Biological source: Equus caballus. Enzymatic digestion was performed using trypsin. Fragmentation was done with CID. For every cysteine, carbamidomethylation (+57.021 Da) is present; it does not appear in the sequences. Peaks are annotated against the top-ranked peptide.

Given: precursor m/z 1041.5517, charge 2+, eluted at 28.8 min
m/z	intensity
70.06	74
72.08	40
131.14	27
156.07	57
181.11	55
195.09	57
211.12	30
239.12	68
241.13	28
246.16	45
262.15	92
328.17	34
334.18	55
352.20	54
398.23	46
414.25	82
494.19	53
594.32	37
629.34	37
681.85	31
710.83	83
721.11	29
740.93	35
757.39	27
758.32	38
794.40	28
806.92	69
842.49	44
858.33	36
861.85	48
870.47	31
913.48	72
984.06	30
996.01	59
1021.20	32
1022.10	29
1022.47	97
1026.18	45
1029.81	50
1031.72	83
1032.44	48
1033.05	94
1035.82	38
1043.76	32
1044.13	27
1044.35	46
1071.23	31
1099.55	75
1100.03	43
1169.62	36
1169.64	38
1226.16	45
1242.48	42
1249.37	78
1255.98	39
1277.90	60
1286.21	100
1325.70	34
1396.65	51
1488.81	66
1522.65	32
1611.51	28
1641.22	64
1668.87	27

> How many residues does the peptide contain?
The peptide has 19 residues.

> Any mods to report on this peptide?
No, nothing to report.

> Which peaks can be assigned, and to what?
246.16: y(2) +AR, 414.25: y(4) +PA, 629.34: y(6) +SQ, 913.48: y(9) +GNL, 1099.55: y(11) +GE, 1325.70: y(13) +LL, 1488.81: y(14) +Y, 239.12: b(2) +HT, 352.20: b(3) +L, 594.32: b(5) +LE, 757.39: b(6) +Y, 870.47: b(7) +L, 1169.62: b(10) +LGE, 1668.87: b(15), 334.18: b(3)-H2O, 211.12: a(2), 1033.05: p-NH3 2+, 70.06: P immonium

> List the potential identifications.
{"HTLLEYLLGEGNLSQPAAR": "near certain"}